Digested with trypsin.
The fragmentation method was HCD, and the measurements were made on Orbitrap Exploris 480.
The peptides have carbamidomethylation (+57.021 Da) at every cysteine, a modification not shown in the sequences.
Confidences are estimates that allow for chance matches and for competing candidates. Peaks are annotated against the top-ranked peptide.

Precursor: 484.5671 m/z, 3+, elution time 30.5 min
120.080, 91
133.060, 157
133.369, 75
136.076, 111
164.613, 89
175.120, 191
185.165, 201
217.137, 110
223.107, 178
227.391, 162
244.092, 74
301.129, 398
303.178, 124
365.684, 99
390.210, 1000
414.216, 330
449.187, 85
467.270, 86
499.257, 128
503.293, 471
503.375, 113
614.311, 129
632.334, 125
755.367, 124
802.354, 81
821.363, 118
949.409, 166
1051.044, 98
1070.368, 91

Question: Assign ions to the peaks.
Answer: 120.080: imm F, 136.076: imm Y, 175.120: y1, 301.129: b2, 303.178: y2, 390.210: y3, 414.216: b3, 503.293: y4, 632.334: y5, 802.354: b7-H2O, 949.409: b8

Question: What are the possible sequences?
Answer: YHLFGSDELSQR
Confidence: confident
Lower-ranked matches: -